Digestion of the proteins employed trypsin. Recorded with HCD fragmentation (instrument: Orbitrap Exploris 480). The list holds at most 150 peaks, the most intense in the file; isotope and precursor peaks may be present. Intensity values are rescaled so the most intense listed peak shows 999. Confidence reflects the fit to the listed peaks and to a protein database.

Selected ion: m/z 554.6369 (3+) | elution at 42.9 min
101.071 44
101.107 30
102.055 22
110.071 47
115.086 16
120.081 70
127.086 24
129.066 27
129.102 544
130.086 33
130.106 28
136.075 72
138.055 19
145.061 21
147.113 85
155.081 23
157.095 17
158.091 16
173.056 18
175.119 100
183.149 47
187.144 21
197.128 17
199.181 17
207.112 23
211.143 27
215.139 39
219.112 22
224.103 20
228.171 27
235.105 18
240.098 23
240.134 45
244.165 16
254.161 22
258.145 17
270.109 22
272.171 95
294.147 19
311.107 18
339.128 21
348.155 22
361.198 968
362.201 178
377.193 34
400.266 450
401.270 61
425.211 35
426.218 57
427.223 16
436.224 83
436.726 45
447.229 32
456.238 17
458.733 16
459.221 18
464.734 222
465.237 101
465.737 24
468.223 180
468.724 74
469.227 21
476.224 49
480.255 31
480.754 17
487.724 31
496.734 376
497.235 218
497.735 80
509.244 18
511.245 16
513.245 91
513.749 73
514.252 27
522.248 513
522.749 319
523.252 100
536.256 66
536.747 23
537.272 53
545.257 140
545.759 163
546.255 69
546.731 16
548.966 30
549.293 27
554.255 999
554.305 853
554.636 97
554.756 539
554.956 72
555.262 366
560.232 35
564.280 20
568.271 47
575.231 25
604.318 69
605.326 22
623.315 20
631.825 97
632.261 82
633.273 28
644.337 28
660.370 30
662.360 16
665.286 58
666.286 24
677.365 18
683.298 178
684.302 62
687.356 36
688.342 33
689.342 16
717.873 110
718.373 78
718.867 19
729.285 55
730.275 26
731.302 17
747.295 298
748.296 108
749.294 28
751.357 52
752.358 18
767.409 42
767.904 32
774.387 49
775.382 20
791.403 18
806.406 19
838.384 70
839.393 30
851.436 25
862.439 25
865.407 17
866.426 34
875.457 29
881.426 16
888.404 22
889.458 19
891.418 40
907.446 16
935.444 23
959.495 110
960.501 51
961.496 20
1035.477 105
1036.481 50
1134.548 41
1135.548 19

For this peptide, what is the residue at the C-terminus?
Lysine, K.

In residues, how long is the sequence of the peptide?
Its length is 14 residues.

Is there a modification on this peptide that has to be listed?
No modifications to list.

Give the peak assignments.
a1 101.107, imm(E) 102.055, imm(F) 120.081, y1-H2O 129.102, y1-NH3 130.086, y1-H2O M+1 130.106, y1 147.113, b2-NH3 211.143, b2 228.171, y3 400.266, y3 M+1 401.270, y8++ 480.255, y8++ M+1 480.754, prec-NH3+++ 548.966, prec+++ 554.636, b11-NH3++ 623.315, b11++ 631.825, y11++ 644.337, y5 662.360, y12++ 717.873, y12++ M+1 718.373, y13++ 767.409, y13++ M+1 767.904, y6-NH3 774.387, y6 791.403, y7 862.439, y8 959.495, y8 M+1 960.501, y8 M+2 961.496

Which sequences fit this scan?
#1 KVFAEKPAEFDPRK | 99%

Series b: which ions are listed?
b2 and b11.

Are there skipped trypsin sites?
The number of missed sites is 2: after K1 and R13.

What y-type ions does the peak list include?
y1, y3, y5, y6, y7, y8, y11, y12 and y13.